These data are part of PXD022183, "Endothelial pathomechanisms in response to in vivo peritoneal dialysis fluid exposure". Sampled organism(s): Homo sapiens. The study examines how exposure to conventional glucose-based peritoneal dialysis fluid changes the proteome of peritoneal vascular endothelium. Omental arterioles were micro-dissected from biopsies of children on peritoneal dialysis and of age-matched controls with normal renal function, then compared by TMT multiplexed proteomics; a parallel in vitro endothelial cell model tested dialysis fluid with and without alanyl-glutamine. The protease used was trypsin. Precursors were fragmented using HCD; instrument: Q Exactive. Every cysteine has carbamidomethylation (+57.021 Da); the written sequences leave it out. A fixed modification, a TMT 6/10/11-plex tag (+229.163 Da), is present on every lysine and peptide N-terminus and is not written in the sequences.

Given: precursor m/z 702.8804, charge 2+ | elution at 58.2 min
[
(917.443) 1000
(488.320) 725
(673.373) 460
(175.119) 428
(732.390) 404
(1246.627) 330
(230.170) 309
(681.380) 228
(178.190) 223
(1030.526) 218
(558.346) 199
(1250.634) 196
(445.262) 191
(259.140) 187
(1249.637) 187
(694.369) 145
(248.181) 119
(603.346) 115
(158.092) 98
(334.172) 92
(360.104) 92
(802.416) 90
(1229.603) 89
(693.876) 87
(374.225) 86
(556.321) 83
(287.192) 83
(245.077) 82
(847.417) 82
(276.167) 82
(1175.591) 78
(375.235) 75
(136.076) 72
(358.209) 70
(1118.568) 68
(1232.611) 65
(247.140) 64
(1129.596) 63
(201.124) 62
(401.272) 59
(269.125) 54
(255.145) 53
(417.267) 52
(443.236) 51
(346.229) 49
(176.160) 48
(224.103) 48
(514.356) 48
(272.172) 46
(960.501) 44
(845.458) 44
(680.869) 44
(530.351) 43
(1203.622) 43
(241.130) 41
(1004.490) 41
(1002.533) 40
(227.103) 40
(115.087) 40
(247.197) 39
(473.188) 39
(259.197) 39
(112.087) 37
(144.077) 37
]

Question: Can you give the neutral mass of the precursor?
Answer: 1403.746 Da, which is the difference m/z − 1.00728 multiplied by 2.

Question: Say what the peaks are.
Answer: 175.119 is y1+ +R | 276.167 is y2+ +T | 375.235 is y3+ +V | 488.320 is y4+ +I | 603.346 is y5+ +D | 732.390 is y6+ +E | 847.417 is y7+ +D | 960.501 is y8+ +I | 1118.568 is y10+ +SA | 287.192 is b1+ +G | 374.225 is b2+ +S | 445.262 is b3+ +A | 558.346 is b4+ +I | 673.373 is b5+ +D | 802.416 is b6+ +E | 917.443 is b7+ +D | 1030.526 is b8+ +I | 1129.596 is b9+ +V | 158.092 is y1-NH3+ | 259.140 is y2-NH3+ | 358.209 is y3-NH3+ | 259.197 is a1+ | 346.229 is a2+ | 417.267 is a3+ | 530.351 is a4+ | 1002.533 is a8+ | 693.876 is prec-H2O++ | 694.369 is prec-NH3++ | 201.124 is int(VT) | 245.077 is int(DE) | 360.104 is int(DED) | 473.188 is int(IDED) | 112.087 is imm(R-NH3) | 230.170 is intact tag

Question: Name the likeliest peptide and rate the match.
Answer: GSAIDEDIVTR
Certainty: 99%

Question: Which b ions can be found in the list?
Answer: b1, b2, b3, b4, b5, b6, b7, b8 and b9.

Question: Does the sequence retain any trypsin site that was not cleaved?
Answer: No.

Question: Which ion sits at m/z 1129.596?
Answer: The identity of the m/z 1129.596 peak is b9+: the first 9 residues (GSAIDEDIV), charge 1+.

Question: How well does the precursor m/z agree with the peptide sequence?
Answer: The computed m/z is 702.8802; the error is therefore +0.2 ppm.